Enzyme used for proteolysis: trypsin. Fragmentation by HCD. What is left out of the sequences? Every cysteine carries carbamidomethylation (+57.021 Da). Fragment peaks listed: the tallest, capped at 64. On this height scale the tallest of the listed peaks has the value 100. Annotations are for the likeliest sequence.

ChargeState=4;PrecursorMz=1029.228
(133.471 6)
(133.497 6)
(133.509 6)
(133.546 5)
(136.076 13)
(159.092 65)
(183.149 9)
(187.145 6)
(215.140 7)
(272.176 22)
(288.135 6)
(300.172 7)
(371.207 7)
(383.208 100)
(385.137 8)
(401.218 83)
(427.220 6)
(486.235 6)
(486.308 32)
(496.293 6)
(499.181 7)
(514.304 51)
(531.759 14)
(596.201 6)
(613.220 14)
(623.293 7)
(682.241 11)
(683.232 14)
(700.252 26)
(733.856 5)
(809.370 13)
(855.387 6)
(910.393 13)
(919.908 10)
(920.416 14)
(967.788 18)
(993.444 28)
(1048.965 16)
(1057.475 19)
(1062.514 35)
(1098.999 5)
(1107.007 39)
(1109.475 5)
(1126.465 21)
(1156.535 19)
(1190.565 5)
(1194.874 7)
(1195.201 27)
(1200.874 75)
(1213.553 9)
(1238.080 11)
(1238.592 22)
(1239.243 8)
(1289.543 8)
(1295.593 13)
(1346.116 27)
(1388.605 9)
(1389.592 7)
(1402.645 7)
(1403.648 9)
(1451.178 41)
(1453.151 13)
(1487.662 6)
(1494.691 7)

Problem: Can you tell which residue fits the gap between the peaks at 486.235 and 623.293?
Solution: Observed 137.058, residue mass 137.059, matched to histidine (H).

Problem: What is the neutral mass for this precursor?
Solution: Mass (neutral) 4112.883 Da, computed as (m/z − 1.00728) × 4.

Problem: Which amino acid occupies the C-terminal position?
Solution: The residue is lysine (K).

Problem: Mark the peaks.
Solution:
y3	371.207
y4	486.235
y5	623.293
y6	809.370
y9	1062.514
y9++	531.759
y10	1190.565
y14++	855.387
y15++	919.908
y16++	993.444
y17++	1057.475
y18++	1107.007
y19++	1156.535
y20++	1238.080
y21++	1295.593
y22++	1346.116
y23++	1402.645
y24++	1451.178
y24+++	967.788
y25++	1494.691
y31+++	1200.874
b2	215.140
b3	401.218
b4	514.304
b11	1213.553
y17-NH3++	1048.965
b3-H2O	383.208
b4-H2O	496.293
b10-NH3	1109.475
a2	187.145
a4	486.308
int WI-CO	272.176
int TW	288.135
int WI	300.172
int PGDD	385.137
int PITD	427.220
int PGDDN	499.181
int PGDDNN	613.220
immonium Y	136.076
immonium W	159.092
y15++ 13C	920.416
y20++ 13C	1238.592

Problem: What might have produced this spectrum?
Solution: LTWIPGDDNNSPITDYVVQFEEDQFQPGVWHDHSK 0.99

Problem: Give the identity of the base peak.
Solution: m/z 383.208 is due to b3-H2O, that is, the first 3 residues (LTW), charge 1+ after loss of water.

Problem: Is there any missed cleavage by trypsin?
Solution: No.

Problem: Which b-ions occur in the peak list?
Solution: b2, b3, b4 and b11.

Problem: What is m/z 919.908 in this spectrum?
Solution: What appears at m/z 919.908 is y15++, namely the last 15 residues (EEDQFQPGVWHDHSK), charge 2+.